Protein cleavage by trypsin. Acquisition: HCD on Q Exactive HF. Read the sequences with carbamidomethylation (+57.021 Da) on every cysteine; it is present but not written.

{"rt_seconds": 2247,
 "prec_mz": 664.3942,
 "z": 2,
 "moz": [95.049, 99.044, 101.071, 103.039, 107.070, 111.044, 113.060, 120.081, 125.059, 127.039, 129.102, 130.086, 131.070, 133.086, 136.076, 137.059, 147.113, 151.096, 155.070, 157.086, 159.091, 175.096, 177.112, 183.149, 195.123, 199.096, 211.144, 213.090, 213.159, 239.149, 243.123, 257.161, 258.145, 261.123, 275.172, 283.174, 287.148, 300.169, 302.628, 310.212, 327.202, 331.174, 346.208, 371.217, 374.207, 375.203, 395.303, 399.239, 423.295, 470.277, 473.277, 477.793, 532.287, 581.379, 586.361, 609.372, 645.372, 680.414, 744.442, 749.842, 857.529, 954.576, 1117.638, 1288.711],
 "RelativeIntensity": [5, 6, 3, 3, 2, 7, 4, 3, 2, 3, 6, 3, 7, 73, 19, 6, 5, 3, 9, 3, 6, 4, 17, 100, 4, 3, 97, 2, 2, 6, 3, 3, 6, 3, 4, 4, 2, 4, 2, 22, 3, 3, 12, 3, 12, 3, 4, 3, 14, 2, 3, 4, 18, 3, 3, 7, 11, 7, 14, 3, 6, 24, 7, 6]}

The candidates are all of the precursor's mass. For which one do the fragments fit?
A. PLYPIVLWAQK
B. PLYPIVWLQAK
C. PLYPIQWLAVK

Select A (PLYPIVLWAQK). Counting the matched b and y ions gives 12 for A, 10 for B and 8 for C.

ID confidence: 99%
What each peak is: 183.149 a2; 211.144 b2; 954.576 y8; 310.212 int PIV; 136.076 Y immonium; 532.287 y4; 423.295 int PIVL; 744.442 y6; 346.208 y3; 374.207 b3; 645.372 y5; 609.372 int PIVLW; 680.414 int PIVLWA; 1117.638 y9; 857.529 y7; 129.102 y1-H2O; 258.145 y2-NH3; 159.091 W immonium; 147.113 y1; 477.793 y8++; 275.172 y2; 300.169 int LW; 261.123 int YP; 257.161 y2-H2O; 130.086 y1-NH3; 101.071 Q immonium; 473.277 int YPIV; 399.239 int VLW; 470.277 int VLWA; 213.159 int IV